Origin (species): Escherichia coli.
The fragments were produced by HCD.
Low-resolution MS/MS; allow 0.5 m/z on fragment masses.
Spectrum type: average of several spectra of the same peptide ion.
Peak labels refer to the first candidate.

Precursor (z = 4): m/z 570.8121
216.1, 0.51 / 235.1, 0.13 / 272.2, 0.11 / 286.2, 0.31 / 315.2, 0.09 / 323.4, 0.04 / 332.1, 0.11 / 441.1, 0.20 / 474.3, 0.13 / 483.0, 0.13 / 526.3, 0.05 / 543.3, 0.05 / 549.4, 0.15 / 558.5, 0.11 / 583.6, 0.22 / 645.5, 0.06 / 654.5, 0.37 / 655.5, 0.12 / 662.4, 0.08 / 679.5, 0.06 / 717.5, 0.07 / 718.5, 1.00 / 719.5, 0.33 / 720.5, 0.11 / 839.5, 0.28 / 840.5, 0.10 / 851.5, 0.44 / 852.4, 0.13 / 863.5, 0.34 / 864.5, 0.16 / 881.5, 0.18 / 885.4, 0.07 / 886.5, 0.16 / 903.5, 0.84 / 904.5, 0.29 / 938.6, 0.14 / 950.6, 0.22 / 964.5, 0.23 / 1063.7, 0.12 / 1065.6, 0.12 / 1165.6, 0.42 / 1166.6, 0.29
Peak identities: y4 = 474.3, y6 = 718.5, y8 = 903.5, y10++ = 558.5, b2 = 216.1, b3 = 315.2, b5 = 549.4, b6 = 662.4, b6++ = 332.1, b8++ = 441.1, b11 = 1165.6, b11++ = 583.6, y8-H2O = 885.4, y8-NH3 = 886.5, b6-NH3 = 645.5, b8-NH3 = 863.5, y6 M+1 = 719.5, b8-NH3 M+1 = 864.5, y8 M+1 = 904.5, b11 M+1 = 1166.6
Peptide: TNVPHIFAIGDIVGQPM(+15.99)L(+6.02)AHK (99%)
Modified residues: oxidation on M17 and a heavy SILAC label on L18
Formula: C97[13C]6H164N28O28S
Share of listed intensity explained: 61%
Backbone bonds with an ion: 9 of 20
Species: Escherichia coli
Residues whose order the peaks leave open: T1-N2, P4-H5, F7-A8, I9-D11, I12-V13, G14-Q15, P16-M17, L18-K21